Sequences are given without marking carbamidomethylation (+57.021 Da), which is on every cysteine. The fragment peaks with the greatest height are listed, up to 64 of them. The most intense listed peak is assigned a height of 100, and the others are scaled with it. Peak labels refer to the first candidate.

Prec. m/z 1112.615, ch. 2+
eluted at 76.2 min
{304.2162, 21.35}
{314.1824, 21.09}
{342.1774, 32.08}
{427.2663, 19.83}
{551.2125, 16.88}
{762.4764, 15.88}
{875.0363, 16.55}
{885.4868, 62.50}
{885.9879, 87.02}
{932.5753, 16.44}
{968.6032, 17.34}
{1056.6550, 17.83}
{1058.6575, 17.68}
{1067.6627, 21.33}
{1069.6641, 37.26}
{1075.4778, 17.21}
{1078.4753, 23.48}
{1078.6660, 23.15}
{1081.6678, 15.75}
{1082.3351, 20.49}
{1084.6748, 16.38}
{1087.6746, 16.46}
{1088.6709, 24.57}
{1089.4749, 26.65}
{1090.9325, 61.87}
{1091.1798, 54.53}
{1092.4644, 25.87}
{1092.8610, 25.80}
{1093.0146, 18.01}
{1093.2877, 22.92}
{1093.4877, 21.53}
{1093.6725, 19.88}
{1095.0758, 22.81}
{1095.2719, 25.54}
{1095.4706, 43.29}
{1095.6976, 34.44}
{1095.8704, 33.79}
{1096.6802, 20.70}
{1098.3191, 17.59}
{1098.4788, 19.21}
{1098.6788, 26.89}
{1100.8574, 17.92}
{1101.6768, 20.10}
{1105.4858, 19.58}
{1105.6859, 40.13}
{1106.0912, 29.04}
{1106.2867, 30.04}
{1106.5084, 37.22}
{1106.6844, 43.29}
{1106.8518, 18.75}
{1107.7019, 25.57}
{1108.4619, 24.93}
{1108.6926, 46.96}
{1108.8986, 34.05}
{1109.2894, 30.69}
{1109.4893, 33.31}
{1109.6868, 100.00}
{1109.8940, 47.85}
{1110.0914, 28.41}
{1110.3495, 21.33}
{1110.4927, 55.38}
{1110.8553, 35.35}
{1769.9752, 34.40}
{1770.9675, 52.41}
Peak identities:
1769.9752	y16
885.4868	y16^2
342.1774	b5
314.1824	a5
885.9879	y16^2 iso1
1770.9675	y16 iso1
Proposed peptide: GAGGVIPPNATLEFEVELLGIK
Confidence in the match: 60%

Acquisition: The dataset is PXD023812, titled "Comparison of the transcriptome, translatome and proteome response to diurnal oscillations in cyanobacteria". In terms of species, the sample is from Synechocystis sp. PCC 6803 substr. GT-I. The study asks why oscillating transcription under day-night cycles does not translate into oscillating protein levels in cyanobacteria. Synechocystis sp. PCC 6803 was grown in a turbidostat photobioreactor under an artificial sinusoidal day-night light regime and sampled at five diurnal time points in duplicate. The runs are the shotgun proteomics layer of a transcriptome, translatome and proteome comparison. Sample details: strain: PCC 6803 substrain GT-I; material: cells; medium: BG-11; setting: turbidostat photobioreactor, artificial day-night light regime, 7% CO2. The peptides come from proteins digested with trypsin. Spectra were recorded on Q Exactive HF using HCD fragmentation.